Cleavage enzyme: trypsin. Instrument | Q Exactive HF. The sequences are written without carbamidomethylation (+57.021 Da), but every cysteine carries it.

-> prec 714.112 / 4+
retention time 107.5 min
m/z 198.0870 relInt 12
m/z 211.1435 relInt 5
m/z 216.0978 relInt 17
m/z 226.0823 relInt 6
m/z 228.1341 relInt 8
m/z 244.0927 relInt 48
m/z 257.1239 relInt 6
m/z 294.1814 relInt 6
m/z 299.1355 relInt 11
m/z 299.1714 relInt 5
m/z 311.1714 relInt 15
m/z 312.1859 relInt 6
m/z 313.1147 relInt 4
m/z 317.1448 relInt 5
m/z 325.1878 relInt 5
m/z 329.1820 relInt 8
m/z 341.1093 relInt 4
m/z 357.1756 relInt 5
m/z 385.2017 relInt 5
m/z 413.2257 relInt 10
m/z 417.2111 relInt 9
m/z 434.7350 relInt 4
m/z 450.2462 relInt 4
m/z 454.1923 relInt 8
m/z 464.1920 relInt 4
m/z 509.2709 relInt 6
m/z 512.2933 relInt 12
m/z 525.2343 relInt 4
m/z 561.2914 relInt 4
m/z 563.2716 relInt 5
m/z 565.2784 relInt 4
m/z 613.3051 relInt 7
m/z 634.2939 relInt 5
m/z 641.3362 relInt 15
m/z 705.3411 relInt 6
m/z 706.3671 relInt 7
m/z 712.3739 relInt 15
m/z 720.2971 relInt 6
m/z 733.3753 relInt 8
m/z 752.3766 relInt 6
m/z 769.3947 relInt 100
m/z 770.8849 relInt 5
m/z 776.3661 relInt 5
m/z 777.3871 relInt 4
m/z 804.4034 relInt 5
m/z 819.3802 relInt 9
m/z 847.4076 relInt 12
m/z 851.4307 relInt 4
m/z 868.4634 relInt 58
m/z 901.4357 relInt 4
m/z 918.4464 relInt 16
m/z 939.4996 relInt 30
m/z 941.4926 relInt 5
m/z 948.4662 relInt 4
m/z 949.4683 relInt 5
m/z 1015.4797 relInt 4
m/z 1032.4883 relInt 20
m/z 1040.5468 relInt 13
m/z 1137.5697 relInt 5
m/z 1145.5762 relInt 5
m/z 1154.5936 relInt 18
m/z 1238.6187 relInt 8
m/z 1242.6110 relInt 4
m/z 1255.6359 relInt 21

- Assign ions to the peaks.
  413.2257 [y3+], 512.2933 [y4+], 641.3362 [y5+], 712.3739 [y6+], 769.3947 [y7+], 385.2017 [y7++], 868.4634 [y8+], 434.7350 [y8++], 939.4996 [y9+], 1040.5468 [y10+], 1154.5936 [y11+], 1255.6359 [y12+], 244.0927 [b3+], 357.1756 [b4+], 851.4307 [y8-NH3+], 1137.5697 [y11-NH3+], 1238.6187 [y12-NH3+], 226.0823 [b3-H2O+], 454.1923 [b5-NH3+], 525.2343 [b6-NH3+], 216.0978 [a3+], 329.1820 [a4+], 211.1435 [int(PL)], 228.1341 [int(LN)], 257.1239 [int(NAA)], 299.1355 [int(TNT-H2O)], 299.1714 [int(ALN)], 311.1714 [int(VNP)], 317.1448 [int(TNT)], 325.1878 [int(NPL)], 450.2462 [int(HVVN)], 464.1920 [int(YYH)]

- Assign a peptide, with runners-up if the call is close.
  GDALNAAYYHVVNPLTNTAVGAEVTHR (confidence 0.99)

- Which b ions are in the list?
  b3 and b4.

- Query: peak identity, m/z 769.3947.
  The peak at m/z 769.3947 belongs to y7+, i.e. the last 7 residues (GAEVTHR), charge 1+.

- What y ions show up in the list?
  y3, y4, y5, y6, y7, y8, y9, y10, y11 and y12.